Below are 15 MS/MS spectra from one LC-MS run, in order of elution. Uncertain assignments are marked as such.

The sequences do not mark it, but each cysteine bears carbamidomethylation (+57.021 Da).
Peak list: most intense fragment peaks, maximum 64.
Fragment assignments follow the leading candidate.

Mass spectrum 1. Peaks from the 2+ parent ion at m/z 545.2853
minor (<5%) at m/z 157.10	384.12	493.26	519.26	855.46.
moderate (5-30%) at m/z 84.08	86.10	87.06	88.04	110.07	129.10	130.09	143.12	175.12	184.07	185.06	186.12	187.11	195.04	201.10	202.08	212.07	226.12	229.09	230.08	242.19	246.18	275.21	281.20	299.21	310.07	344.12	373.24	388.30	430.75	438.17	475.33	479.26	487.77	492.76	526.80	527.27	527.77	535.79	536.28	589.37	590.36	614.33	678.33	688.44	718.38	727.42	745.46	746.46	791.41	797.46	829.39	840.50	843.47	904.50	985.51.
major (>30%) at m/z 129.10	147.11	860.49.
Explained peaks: y1 +K = 147.11, y2 +K = 275.21, y3 +L = 388.30, y4 +S = 475.33, y5 +N = 589.37, y6 +V = 688.44, y7 +G = 745.46, y7^2 = 373.24, y8 +D = 860.49, y8^2 = 430.75, y9^2 +N = 487.77, b2 +NN = 229.09, b3 +D = 344.12, y1-H2O = 129.10, y1-NH3 = 130.09, y8-NH3 = 843.47, y9-NH3^2 = 479.26, b2-NH3 = 212.07, b4-NH3 = 384.12, a1 = 87.06, a2 = 201.10, parent-H2O^2 = 535.79, parent-NH3^2 = 536.28, int. GV = 157.10, int. NS-H2O = 184.07, int. NS = 202.08, int. ND = 230.08, int. LK = 242.19, imm(K-NH3) = 84.08, imm(L/I) = 86.10, imm(D) = 88.04
Assignment: NNDGVNSLKK isolated at M+1
Reliability: strong
Monoisotopic mass: 1087.5622 Da
Matched intensity: 67%
Organism: Prevotella intermedia

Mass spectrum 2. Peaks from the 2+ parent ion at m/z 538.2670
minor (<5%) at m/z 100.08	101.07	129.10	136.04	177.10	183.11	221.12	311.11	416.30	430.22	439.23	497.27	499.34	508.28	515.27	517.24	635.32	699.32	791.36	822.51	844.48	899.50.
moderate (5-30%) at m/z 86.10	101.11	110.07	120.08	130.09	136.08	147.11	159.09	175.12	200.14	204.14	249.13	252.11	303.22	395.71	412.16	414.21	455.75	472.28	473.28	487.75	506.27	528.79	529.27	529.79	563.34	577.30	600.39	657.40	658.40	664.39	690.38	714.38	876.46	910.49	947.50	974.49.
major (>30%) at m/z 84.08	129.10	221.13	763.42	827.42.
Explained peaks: y1 +K = 147.11, y2 +R = 303.22, y3 +I = 416.30, y4 +M(ox) = 563.34, y5 +T = 664.39, y6 +M(diox) = 827.42, y6^2 = 414.21, y7 +F = 974.49, y7^2 = 487.75, b2 +TF = 249.13, b3 +M(diox) = 412.16, y1-H2O = 129.10, y1-NH3 = 130.09, y4-CH4SO = 499.34, y5-CH4SO = 600.39, y6-CH4SO = 763.42, y7-CH4SO = 910.49, y7-CH4SO^2 = 455.75, a2 = 221.13, parent-CH4SO^2 = 506.27, parent-H2O^2 = 529.27, int. FM(diox) = 311.11, imm(K-NH3) = 84.08, imm(L/I) = 86.10, imm(K) = 101.11, imm(F) = 120.08
Assignment: TFM(diox)TM(ox)IRK
Reliability: strong
Monoisotopic mass: 1074.5202 Da
Matched intensity: 69%

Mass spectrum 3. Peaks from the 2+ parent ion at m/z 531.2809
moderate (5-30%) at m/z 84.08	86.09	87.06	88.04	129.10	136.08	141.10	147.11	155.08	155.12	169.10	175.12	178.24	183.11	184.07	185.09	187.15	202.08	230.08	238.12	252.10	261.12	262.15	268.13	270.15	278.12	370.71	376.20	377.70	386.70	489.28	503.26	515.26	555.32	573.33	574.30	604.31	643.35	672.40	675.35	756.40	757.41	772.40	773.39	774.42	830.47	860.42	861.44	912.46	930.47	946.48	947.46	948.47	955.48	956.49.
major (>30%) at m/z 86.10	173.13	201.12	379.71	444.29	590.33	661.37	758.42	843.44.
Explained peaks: y1 +R = 175.12, y2 +S = 262.15, y3 +N = 376.20, y4 +L = 489.28, y5 +T = 590.33, y6 +A = 661.37, y7 +P(ox) = 774.42, y8 +S = 861.44, b2 +LS = 201.12, y6-H2O = 643.35, y7-H2O = 756.40, y8-H2O = 843.44, y9-H2O = 930.47, b2-H2O = 183.11, b3-H2O = 270.15, a2 = 173.13, int. NS-H2O = 184.07, int. P(ox)A = 185.09, int. NS = 202.08, imm(L/I) = 86.10, imm(N) = 87.06
Assignment: LSSP(ox)ATLNSR
Reliability: weak

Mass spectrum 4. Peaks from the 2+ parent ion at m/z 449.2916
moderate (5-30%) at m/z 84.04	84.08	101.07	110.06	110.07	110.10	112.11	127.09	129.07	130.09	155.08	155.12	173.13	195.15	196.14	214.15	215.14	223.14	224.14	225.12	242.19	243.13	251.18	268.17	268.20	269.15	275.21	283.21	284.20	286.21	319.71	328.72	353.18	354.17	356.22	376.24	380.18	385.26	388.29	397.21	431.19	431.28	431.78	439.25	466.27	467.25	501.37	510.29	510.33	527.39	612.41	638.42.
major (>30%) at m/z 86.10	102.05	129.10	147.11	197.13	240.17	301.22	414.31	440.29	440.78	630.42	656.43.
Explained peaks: no assignments
Assignment: unknown

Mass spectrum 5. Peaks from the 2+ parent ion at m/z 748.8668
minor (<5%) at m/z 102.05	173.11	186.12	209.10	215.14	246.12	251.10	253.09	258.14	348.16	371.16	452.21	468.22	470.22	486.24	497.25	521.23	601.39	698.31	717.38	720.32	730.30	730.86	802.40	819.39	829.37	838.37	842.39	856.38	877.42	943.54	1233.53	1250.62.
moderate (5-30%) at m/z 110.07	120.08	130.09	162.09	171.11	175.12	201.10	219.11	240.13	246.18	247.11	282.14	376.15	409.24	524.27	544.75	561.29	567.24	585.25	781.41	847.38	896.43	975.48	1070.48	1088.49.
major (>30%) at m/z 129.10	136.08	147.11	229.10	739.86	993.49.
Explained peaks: y1 +K = 147.11, y2 +V = 246.18, y3 +Y = 409.24, y4 +D = 524.27, y7 +GTV = 781.41, y8 +D = 896.43, y9 +P = 993.49, y9^2 = 497.25, y10^2 +K = 561.29, y11 +E = 1250.62, b2 +(ac)-FG = 247.11, b3 +E = 376.15, b10 = 1088.49, b10^2 = 544.75, y1-H2O = 129.10, y1-NH3 = 130.09, y9-H2O = 975.48, b2-H2O = 229.10, b4-H2O = 486.24, b6-H2O = 698.31, b8-H2O = 856.38, b10-H2O = 1070.48, b11-H2O = 1233.53, a1 = 162.09, a2 = 219.11, a3 = 348.16, parent-H2O^2 = 739.86, int. EK-H2O = 240.13, int. EK = 258.14, int. PDGT = 371.16, int. EKPD = 470.22, int. PDGTVD = 585.25, imm(E) = 102.05, imm(F) = 120.08, imm(Y) = 136.08
Assignment: (ac)-FGEKPDGTVDYVK
Reliability: strong
Monoisotopic mass: 1495.7195 Da
Matched intensity: 80%

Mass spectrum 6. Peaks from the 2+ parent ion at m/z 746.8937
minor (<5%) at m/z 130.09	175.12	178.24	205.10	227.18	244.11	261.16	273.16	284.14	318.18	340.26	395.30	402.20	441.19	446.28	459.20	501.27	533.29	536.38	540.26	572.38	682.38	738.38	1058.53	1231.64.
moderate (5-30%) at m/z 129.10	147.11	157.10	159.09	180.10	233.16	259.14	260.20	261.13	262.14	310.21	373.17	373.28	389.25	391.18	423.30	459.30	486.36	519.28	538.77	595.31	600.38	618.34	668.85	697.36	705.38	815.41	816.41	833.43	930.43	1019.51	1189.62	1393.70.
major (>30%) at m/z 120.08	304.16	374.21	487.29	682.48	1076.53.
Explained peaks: y1 +K = 147.11, y2 +D = 262.14, y3 +E = 391.18, y4 +K = 519.28, y5 +V = 618.34, y6 +S = 705.38, y7 +Q = 833.43, y8 +W = 1019.51, y9 +G = 1076.53, y9^2 = 538.77, y10 +L = 1189.62, y10^2 = 595.31, y11^2 +F = 668.85, y12 +G = 1393.70, y12^2 = 697.36, b2 +VG = 157.10, b3 +F = 304.16, b11 = 1231.64, y1-NH3 = 130.09, y3-H2O = 373.17, y4-H2O = 501.27, y7-NH3 = 816.41, y9-H2O = 1058.53, a2 = 129.10, parent-NH3^2 = 738.38, int. GF = 205.10, int. FL-CO = 233.16, int. GW = 244.11, int. FL = 261.16, int. GFL = 318.18, int. GWQS = 459.20, imm(F) = 120.08, imm(W) = 159.09
Assignment: VGFLGWQSVKEDK
Reliability: very strong
Monoisotopic mass: 1491.7722 Da
Matched intensity: 54%

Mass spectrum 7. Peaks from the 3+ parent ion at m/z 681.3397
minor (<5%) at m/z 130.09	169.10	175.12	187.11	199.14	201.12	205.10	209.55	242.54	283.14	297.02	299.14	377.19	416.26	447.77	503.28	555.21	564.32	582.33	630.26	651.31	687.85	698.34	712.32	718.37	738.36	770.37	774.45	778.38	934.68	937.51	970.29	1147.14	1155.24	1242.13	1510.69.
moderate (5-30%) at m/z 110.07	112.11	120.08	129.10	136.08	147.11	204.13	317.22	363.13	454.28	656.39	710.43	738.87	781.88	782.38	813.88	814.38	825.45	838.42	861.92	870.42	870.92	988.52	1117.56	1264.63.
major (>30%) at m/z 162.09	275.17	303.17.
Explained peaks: y1 +K = 147.11, y2 +G = 204.13, y3 +L = 317.22, y4 +H = 454.28, y5 +Q = 582.33, y6 +K = 710.43, y7 +D = 825.45, y8 +Y = 988.52, y9 +E = 1117.56, y10 +F = 1264.63, y12^2 +M(ox)Q = 770.37, y13^2 +S = 813.88, y14^2 +L = 870.42, b2 +(+26)-LY = 303.17, b3 +L = 416.26, b4 +S = 503.28, b6 +M(ox)Q = 778.38, y1-H2O = 129.10, y1-NH3 = 130.09, y2-NH3 = 187.11, y11-H2O^2 = 687.85, y12-CH4SO^2 = 738.36, y13-CH4SO^2 = 781.88, y14-CH4SO^2 = 838.42, y14-NH3^2 = 861.92, a1 = 112.11, a2 = 275.17, int. LS = 201.12, int. SM(ox)Q = 363.13, int. FEYD = 555.21, imm(H) = 110.07, imm(F) = 120.08, imm(Y) = 136.08, y12-CH4SO^2 M+1 = 738.87, y13-CH4SO^2 M+1 = 782.38, y13^2 M+1 = 814.38, y14^2 M+1 = 870.92
Assignment: (+26)-LYLSM(ox)QFEYDKQHLGK
Reliability: strong
Monoisotopic mass: 2040.9979 Da
Matched intensity: 76%

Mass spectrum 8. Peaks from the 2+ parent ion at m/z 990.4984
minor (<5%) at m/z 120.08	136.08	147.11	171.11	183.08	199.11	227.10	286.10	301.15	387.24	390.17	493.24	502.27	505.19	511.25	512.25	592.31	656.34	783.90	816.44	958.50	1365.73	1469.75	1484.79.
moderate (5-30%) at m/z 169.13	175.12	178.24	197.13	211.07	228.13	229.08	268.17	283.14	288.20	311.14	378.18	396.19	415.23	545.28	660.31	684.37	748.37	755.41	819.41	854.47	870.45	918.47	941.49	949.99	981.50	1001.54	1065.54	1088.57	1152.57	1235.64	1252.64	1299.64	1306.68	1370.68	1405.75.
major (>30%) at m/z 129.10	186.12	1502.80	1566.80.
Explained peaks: y1 +R = 175.12, y2 +L = 288.20, y6 = 748.37, y7 +A = 819.41, y8 +V = 918.47, y9 +F = 1065.54, y10 +S = 1152.57, y11 +F = 1299.64, y12 +A = 1370.68, y13 +V = 1469.75, y14 +P = 1566.80, y14^2 = 783.90, b2 +(ac)-AD = 229.08, b3 +G = 286.10, b5 +KP = 511.25, y6-CH4SO = 684.37, y7-CH4SO = 755.41, y8-CH4SO = 854.47, y9-CH4SO = 1001.54, y10-CH4SO = 1088.57, y11-CH4SO = 1235.64, y12-CH4SO = 1306.68, y13-CH4SO = 1405.75, y14-CH4SO = 1502.80, b2-H2O = 211.07, b4-H2O = 396.19, b5-H2O = 493.24, b6-H2O = 592.31, b13-H2O^2 = 656.34, parent-CH4SO^2 = 958.50, parent-H2O^2 = 981.50, int. PVA = 268.17, int. DGK = 301.15, int. PVAF = 415.23, int. PVAFS = 502.27, imm(F) = 120.08
Assignment: (ac)-ADGKPVAFSFVAPM(ox)SELR
Reliability: strong
Monoisotopic mass: 1978.9822 Da
Matched intensity: 67%
Organism: Prevotella intermedia

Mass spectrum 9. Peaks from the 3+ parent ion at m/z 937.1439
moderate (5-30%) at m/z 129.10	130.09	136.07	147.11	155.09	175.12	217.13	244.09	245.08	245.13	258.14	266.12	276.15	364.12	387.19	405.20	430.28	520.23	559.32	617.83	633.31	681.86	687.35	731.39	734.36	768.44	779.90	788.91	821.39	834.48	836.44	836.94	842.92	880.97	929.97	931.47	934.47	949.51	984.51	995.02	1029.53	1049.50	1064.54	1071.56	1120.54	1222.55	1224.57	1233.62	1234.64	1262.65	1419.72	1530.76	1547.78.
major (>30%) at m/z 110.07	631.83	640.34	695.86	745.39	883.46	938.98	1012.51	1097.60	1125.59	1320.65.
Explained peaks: no assignments
Assignment: no confident match

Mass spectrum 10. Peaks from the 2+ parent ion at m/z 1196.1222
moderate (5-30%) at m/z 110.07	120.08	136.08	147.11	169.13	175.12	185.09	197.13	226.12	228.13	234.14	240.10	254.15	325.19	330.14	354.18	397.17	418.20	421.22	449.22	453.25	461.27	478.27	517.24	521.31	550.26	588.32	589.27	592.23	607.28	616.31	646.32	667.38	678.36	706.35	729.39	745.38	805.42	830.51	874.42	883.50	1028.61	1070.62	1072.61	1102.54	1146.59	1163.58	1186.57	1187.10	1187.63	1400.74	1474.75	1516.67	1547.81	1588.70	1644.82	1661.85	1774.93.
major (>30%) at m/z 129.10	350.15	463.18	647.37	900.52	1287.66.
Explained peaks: y1 +R = 175.12, y3 +QD = 418.20, y5 +LD = 646.32, y6 +V = 745.38, y7 +E = 874.42, y9 +EV = 1102.54, y11 +GK = 1287.66, y12 +I = 1400.74, y13 +F = 1547.81, y14 +N = 1661.85, y15 +I = 1774.93, b2 +VP = 197.13, b3 +Q = 325.19, b4 +Q = 453.25, b5 +Y = 616.31, b6 +I = 729.39, y14-NH3 = 1644.82, a2 = 169.13, a5 = 588.32, parent-NH3^2 = 1187.10, int. PQQ = 354.18, int. PQQY = 517.24, imm(F) = 120.08, imm(Y) = 136.08
Assignment: VPQQYINFIGKEVEVLDQDR isolated at M+1
Reliability: very strong
Monoisotopic mass: 2389.2278 Da
Matched intensity: 35%
Organism: Prevotella intermedia

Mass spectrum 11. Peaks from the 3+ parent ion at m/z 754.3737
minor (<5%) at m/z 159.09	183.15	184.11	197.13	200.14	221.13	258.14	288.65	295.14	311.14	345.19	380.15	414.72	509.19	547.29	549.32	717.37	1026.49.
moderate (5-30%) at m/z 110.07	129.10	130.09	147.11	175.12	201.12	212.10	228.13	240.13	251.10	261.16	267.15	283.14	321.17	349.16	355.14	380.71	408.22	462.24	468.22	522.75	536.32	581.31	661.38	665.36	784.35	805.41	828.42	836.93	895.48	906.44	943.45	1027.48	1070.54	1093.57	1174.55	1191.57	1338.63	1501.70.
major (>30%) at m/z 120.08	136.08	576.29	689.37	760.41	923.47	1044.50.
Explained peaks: y1 +K = 147.11, y2 +N = 261.16, y3 +F = 408.22, y4 +K = 536.32, y5 +E = 665.36, y6 +Y = 828.42, y6^2 = 414.72, y7 +D = 943.45, y8 +T = 1044.50, y8^2 = 522.75, y9 +F = 1191.57, y10 +F = 1338.63, y11 +Y = 1501.70, b2 +(+26)-NA = 212.10, b3 +H = 349.16, b4 +L = 462.24, b5 +N = 576.29, b5^2 = 288.65, b6 +I = 689.37, b6^2 = 345.19, b7 +A = 760.41, b7^2 = 380.71, b8 +Y = 923.47, b9 +F = 1070.54, y1-H2O = 129.10, y1-NH3 = 130.09, y8-H2O = 1026.49, y8-NH3 = 1027.48, y9-NH3 = 1174.55, b8-NH3 = 906.44, a2 = 184.11, a3 = 321.17, a6 = 661.38, a8 = 895.48, int. LN-CO = 200.14, int. LN = 228.13, int. EK-H2O = 240.13, int. EK = 258.14, int. FF-CO = 267.15, int. YF-CO = 283.14, int. FF = 295.14, int. YF = 311.14, int. TDY = 380.15, int. TDYE = 509.19, imm(H) = 110.07, imm(F) = 120.08, imm(Y) = 136.08
Assignment: (+26)-NAHLNIAYFFTDYEKFNK
Reliability: strong
Monoisotopic mass: 2260.0953 Da
Matched intensity: 89%

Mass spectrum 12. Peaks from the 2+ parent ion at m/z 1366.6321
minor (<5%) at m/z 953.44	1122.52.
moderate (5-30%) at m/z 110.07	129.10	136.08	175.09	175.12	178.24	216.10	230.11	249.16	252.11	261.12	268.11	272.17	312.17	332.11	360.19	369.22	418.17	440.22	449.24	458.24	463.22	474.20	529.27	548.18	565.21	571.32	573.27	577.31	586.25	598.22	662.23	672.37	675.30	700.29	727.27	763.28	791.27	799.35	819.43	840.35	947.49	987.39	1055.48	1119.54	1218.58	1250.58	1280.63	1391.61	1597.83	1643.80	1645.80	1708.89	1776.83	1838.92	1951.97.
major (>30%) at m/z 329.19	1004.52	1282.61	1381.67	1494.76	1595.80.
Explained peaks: y1 +R = 175.12, y3 +PG = 329.19, y4 +E = 458.24, y5 +L = 571.32, y6 +T = 672.37, y7 +F = 819.43, y8 +Q = 947.49, y9 +G = 1004.52, y10 +D = 1119.54, y11 +Y = 1282.61, y12 +V = 1381.67, y13 +L = 1494.76, y14 +T = 1595.80, y15 +L = 1708.89, y17 +NE = 1951.97, b2 +SQ = 216.10, b3 +W(ox) = 418.17, b4 +M(ox) = 565.21, y3-NH3 = 312.17, y4-H2O = 440.22, y21-NH3^2 = 1250.58, b4-NH3 = 548.18, b6-H2O = 763.28, imm(Y) = 136.08
Assignment: SQW(ox)M(ox)SENELTLVYDGQFTLEPGR
Reliability: strong
Monoisotopic mass: 2731.2436 Da
Matched intensity: 67%

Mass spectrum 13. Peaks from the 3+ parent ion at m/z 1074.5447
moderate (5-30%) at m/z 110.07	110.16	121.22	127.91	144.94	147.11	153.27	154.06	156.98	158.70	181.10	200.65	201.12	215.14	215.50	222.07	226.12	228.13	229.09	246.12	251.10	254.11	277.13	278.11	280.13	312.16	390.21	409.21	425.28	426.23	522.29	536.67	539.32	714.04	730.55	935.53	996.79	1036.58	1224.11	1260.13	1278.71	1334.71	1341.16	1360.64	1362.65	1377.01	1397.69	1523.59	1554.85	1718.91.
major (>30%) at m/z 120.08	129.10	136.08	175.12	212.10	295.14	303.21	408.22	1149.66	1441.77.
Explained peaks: y1 +R = 175.12, y2 +K = 303.21, y7 = 935.53, y8 +T = 1036.58, y9 +L = 1149.66, y10 +E = 1278.71, y11 +Y = 1441.77, y12 +L = 1554.85, y20^2 = 1224.11, y22^2 +YA = 1341.16, y23^2 +L = 1397.69, b2 +NP = 212.10, b4 +TI = 426.23, b5 +L = 539.32, b3-H2O = 295.14, b4-H2O = 408.22, b4-NH3 = 409.21, b5-NH3 = 522.29, int. IS = 201.12, int. TI = 215.14, int. NI = 228.13, int. NN = 229.09, int. PTIL = 425.28, imm(F) = 120.08, imm(Y) = 136.08
Assignment: NPTILYAGNNISEDYLYELTEFLKDKR isolated at M+2
Reliability: strong
Monoisotopic mass: 3218.6136 Da
Matched intensity: 62%
Organism: Prevotella intermedia

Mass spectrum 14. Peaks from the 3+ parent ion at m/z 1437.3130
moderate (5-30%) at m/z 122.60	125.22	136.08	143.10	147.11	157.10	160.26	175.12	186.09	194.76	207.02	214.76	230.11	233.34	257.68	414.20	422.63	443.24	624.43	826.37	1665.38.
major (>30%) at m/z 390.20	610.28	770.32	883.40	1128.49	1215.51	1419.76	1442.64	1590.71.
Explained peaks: y1 +K = 147.11, y3 +NE = 390.20, y5 +GY = 610.28, y6 +C = 770.32, y7 +L = 883.40, y9 +NM = 1128.49, y10 +S = 1215.51, y12 +NL = 1442.64, b2 +VG = 157.10, int. AN = 186.09, int. TQ = 230.11, int. PTSQ = 414.20, imm(Y) = 136.08
Assignment: VGANDSPTSQVDNDNKYWITQGQAMFNLSNMLCGYNEK
Reliability: weak

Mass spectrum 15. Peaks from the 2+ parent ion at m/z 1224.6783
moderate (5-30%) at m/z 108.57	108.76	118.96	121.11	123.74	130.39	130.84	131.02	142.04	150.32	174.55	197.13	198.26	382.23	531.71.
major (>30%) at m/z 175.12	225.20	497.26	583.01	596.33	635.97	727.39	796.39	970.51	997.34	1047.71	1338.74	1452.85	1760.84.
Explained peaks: y1 +R = 175.12, y6 = 727.39, y9 +SGV = 970.51, y13 = 1338.74, b3 +(+26)-ILE = 382.23, b4 +D = 497.26, b5 +V = 596.33, a2 = 225.20, int. VP = 197.13
Assignment: (+26)-ILEDVSADKIAALISGVPTPWAR
Reliability: weak

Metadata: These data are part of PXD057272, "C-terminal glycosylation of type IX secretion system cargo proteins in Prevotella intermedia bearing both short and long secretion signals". Species: Prevotella intermedia ATCC 25611 = DSM 20706. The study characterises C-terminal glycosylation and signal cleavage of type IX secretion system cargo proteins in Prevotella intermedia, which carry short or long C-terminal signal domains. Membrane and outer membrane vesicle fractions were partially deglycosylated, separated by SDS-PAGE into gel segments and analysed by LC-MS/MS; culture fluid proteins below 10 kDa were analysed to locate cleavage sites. Experimental condition: strain: ATCC 25611; medium: brain-heart infusion and tryptic soy broth with hemin, vitamin K and cysteine; time: 24 h growth. Proteins were subjected to digestion with trypsin. Which instrument? Orbitrap Fusion Lumos.